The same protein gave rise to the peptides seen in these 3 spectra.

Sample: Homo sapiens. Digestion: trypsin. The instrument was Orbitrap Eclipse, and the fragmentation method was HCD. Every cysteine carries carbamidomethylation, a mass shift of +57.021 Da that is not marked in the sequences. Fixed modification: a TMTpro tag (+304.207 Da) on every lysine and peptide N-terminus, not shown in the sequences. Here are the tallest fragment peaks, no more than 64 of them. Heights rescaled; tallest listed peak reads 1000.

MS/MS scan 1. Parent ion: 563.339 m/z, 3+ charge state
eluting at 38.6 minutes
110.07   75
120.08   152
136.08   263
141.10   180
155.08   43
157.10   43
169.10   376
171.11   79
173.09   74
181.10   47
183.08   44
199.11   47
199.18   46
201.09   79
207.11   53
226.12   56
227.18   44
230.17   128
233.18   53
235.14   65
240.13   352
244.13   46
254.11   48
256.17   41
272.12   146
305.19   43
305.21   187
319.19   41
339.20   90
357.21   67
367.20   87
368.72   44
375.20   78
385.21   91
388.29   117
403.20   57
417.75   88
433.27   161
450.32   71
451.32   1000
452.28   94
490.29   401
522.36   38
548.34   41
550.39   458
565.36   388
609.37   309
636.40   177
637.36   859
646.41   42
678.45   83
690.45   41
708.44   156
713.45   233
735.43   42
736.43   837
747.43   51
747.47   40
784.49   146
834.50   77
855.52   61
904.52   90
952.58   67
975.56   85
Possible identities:
#1 QGFVPAAYVK: 99%
Peak annotations:
451.32 → y1
550.39 → y2
713.45 → y3
784.49 → y4
855.52 → y5
952.58 → y6
433.27 → b1
490.29 → b2
637.36 → b3
736.43 → b4
904.52 → b6
975.56 → b7
609.37 → a3
708.44 → a4
141.10 → int PA-CO
169.10 → int PA
240.13 → int PAA
339.20 → int VPAA
403.20 → int PAAY
120.08 → immonium F
136.08 → immonium Y
305.21 → intact tag

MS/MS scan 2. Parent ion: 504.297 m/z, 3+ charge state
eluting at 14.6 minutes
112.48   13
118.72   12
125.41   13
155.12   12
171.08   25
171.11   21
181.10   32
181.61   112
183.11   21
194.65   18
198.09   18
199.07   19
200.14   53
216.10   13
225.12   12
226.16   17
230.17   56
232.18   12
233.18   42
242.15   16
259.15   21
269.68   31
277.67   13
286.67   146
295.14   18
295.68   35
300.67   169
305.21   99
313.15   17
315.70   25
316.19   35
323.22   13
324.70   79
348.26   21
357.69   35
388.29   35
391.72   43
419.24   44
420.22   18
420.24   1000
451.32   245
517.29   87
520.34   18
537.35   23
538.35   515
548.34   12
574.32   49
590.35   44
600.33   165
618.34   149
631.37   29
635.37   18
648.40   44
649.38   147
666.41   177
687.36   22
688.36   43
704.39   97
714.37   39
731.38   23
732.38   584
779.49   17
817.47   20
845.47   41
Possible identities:
#1 DPTNIQSK: 99%
Peak annotations:
451.32 → y1
226.16 → y1²⁺
538.35 → y2
269.68 → y2²⁺
666.41 → y3
779.49 → y4
420.24 → b1
517.29 → b2
618.34 → b3
732.38 → b4
845.47 → b5
520.34 → y2-H2O
648.40 → y3-H2O
649.38 → y3-NH3
324.70 → y3-H2O²⁺
600.33 → b3-H2O
714.37 → b4-H2O
590.35 → a3
704.39 → a4
817.47 → a5
198.09 → int TN-H2O
216.10 → int TN
242.15 → int IQ
295.14 → int PTN-H2O
313.15 → int PTN
305.21 → intact tag

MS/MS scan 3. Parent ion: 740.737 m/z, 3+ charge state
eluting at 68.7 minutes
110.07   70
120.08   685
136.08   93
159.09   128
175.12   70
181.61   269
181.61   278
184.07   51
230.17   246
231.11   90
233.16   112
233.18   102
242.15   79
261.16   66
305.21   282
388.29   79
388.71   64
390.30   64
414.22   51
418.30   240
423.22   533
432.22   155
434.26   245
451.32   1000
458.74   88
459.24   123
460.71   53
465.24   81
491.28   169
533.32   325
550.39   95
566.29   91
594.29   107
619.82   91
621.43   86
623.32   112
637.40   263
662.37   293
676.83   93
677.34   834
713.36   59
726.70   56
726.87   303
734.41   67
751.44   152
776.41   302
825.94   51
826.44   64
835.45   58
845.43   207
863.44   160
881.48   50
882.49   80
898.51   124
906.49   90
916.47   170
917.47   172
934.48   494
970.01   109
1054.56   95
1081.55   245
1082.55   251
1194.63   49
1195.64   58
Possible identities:
#1 LDENSAFLQFNWK: 99%
Peak annotations:
451.32 → y1
637.40 → y2
751.44 → y3
898.51 → y4
418.30 → b1
533.32 → b2
662.37 → b3
776.41 → b4
863.44 → b5
934.48 → b6
1081.55 → b7
1194.63 → b8
734.41 → y3-NH3
881.48 → y4-NH3
845.43 → b5-H2O
916.47 → b6-H2O
390.30 → a1
835.45 → a5
906.49 → a6
233.16 → int FL-CO
242.15 → int LQ
261.16 → int FL
120.08 → immonium F
159.09 → immonium W
305.21 → intact tag
917.47 → b6-H2O isotope
1082.55 → b7 isotope
1195.64 → b8 isotope

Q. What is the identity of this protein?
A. Spectrin alpha chain, non-erythrocytic 1 (SPTAN1, Q13813).